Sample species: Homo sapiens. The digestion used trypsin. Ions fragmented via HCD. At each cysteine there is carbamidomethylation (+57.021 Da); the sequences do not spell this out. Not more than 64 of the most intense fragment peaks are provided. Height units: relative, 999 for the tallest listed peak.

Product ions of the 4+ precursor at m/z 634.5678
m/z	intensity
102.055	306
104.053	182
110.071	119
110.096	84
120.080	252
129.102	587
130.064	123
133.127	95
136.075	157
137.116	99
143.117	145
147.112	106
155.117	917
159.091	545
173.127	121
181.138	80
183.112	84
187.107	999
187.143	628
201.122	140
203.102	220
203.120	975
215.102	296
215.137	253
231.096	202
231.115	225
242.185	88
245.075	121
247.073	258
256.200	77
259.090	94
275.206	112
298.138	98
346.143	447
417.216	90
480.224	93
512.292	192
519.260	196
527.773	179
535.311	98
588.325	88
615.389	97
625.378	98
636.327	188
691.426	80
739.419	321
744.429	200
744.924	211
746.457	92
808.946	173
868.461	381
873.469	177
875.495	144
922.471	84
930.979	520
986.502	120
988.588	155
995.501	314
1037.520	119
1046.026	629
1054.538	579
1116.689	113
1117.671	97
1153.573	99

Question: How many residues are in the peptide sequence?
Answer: Its length is 21 residues.

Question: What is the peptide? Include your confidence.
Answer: VMDVTEDEEEEIKLEINMLKK, probability 0.99

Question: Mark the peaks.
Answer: y1 +K at 147.112, y2 +K at 275.206, y6 at 746.457, y7 +E at 875.495, y8 +L at 988.588, y9 +K at 1116.689, y10 2+ +I at 615.389, y12 2+ +EE at 744.429, y13 2+ +E at 808.946, y14 2+ +E at 873.469, y15 2+ +D at 930.979, y16 2+ +E at 995.501, y17 2+ +T at 1046.026, b2 +VM at 231.115, b3 +D at 346.143, y1-H2O at 129.102, y15-NH3 2+ at 922.471, y16-H2O 2+ at 986.502, y17-NH3 2+ at 1037.520, a2 at 203.120, Imm-E at 102.055, Imm-M at 104.053, y12 2+ isotope at 744.924